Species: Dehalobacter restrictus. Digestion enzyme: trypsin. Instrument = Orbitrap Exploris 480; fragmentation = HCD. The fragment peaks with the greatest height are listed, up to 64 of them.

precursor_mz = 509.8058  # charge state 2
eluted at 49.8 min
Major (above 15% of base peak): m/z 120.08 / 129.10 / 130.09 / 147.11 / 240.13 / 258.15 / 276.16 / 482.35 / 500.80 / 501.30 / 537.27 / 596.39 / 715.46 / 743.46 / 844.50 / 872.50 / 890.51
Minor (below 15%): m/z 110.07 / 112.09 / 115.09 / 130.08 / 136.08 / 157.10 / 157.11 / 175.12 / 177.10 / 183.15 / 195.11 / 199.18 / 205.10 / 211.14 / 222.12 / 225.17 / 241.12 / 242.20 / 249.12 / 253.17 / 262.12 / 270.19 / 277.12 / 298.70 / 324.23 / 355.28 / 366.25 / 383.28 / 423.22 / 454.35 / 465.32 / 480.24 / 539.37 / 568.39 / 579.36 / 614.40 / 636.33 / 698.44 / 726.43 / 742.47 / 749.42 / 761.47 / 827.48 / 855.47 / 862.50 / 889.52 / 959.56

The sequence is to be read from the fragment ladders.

The precursor ion at m/z 509.8058 carries charge 2+, so its neutral mass is 1017.597 Da.

The y series is read from the C-terminus and starts from water plus a proton (19.018):
y1 147.11: +128.09 = K
y2 276.16: +129.05 = E
y3 423.22: +147.06 = F
y4 480.24: +57.02 = G
y5 537.27: +57.03 = G
y6 636.33: +99.06 = V
y7 749.42: +113.09 = L/I
y8 862.50: +113.08 = L/I
Between the last y ion and the whole peptide (MH+): 156.10 = R

Starting from a proton (1.007), the b series reads from the N-terminus:
b2 270.19: +269.18 = a gap, perhaps L/I + R
b3 383.28: +113.09 = L/I
b4 482.35: +99.07 = V
b5 539.37: +57.02 = G
b6 596.39: +57.02 = G
b7 743.46: +147.07 = F
b8 872.50: +129.04 = E
From the last b ion to the whole peptide (MH+ - H2O): 128.09 = K

The peptide assignment is RLIVGGFEK, for which the calculated mass is 1017.597 Da. These steps cannot tell L from I.

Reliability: 99%
Ion assignments: b6+ = 596.39; a7+ = 715.46; y1+ = 147.11; b7+ = 743.46; b8+ = 872.50; a8+ = 844.50; F immonium = 120.08; y1-H2O+ = 129.10; y1-NH3+ = 130.09; y2-H2O+ = 258.15; y2+ = 276.16; parent-NH3++ = 501.30; parent-H2O++ = 500.80; y5+ = 537.27; b4+ = 482.35; b5+ = 539.37; b3+ = 383.28; a4+ = 454.35; y6+ = 636.33; a6+ = 568.39; b8-NH3+ = 855.47; y8+ = 862.50; b6-NH3+ = 579.36; a3+ = 355.28; b7-NH3+ = 726.43; y3+ = 423.22; b2+ = 270.19; y7+ = 749.42; FE internal = 277.12; y4+ = 480.24; b6++ = 298.70; b2-NH3+ = 253.17; R-NH3 immonium = 112.09; GF-CO internal = 177.10; FE-CO internal = 249.12; b3-NH3+ = 366.25; GF internal = 205.10; VG internal = 157.10; b4-NH3+ = 465.32; GGF internal = 262.12; a2+ = 242.20